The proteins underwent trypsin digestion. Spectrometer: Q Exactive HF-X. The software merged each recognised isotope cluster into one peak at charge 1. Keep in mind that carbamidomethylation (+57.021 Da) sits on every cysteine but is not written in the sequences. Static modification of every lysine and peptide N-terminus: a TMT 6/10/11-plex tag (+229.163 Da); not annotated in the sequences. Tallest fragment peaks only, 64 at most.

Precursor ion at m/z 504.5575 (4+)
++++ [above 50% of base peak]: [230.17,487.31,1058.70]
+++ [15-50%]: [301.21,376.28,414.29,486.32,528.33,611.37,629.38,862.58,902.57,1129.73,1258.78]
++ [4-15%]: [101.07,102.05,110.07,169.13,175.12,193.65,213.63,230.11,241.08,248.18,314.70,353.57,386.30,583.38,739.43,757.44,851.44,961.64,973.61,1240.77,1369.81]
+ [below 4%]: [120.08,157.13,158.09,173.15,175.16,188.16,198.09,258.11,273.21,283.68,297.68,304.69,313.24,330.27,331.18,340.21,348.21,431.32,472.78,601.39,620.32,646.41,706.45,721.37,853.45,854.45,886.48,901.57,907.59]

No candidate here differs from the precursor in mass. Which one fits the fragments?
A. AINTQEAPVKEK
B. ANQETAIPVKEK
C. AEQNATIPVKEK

Best fit: A
How many b and y ions match? 13 for A, 6 for B and 6 for C.

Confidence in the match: 99%
What each peak is: imm(Q) at 101.07 | imm(E) at 102.05 | int. TQ at 230.11 | intact tag at 230.17 | int. QE at 258.11 | a1 at 273.21 | b1 at 301.21 | y5³⁺ at 353.57 | y1 at 376.28 | a2 at 386.30 | b2 at 414.29 | y2-H2O at 487.31 | b3 at 528.33 | a4 at 601.39 | b4-H2O at 611.37 | b4 at 629.38 | b5-H2O at 739.43 | b5 at 757.44 | y3 at 862.58 | b6 at 886.48 | y4 at 961.64 | y5 at 1058.70 | y6 at 1129.73 | y7-H2O at 1240.77 | y7 at 1258.78 | y8-NH3 at 1369.81